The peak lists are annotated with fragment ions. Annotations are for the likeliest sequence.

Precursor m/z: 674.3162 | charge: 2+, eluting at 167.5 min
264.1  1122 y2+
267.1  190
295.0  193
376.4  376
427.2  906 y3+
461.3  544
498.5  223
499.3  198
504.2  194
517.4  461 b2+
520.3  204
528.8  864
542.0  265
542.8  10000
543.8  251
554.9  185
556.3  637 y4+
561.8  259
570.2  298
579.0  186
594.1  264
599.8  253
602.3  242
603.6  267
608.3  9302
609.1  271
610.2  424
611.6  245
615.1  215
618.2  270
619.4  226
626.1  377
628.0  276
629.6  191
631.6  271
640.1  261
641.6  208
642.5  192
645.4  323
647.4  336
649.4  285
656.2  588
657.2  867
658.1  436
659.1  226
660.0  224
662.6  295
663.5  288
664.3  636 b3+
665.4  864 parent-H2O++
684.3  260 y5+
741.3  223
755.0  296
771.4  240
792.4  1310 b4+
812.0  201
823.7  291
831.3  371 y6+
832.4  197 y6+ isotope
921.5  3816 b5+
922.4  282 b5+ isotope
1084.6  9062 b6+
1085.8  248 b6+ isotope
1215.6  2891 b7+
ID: [TMT6plex]-TWFQEYMN, confident
Mods: a TMT 6/10/11-plex tag on the N-terminus | Molecular formula: C60[13C]4H87N12[15N]O17S | Calculated monoisotopic mass: 1346.6168 Da | Error: +0.8 ppm | Share of listed intensity explained: 41% | Bonds covered: 6 of 7 | Protein match: Nuclear pore complex protein Nup93 (NUP93, Q8N1F7) | Termini: one end was not made by the enzyme | Residues the ladder does not order: T1-W2

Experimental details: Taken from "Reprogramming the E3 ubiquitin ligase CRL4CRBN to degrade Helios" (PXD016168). Sample: Homo sapiens. Experimental condition: run type: fraction series; strain: Jurkat; material: cells; health: T-cell acute lymphoblastic leukemia cell line; time: 4 hours; tmt channels: vehicle (DMSO) x3, ALV1 1 µM, ALV2 1 µM; fraction: 7. The proteins had been digested by trypsin. MS/MS on Orbitrap Fusion Lumos, fragmentation by CID. The fragment scans are low resolution (about ±0.5 m/z).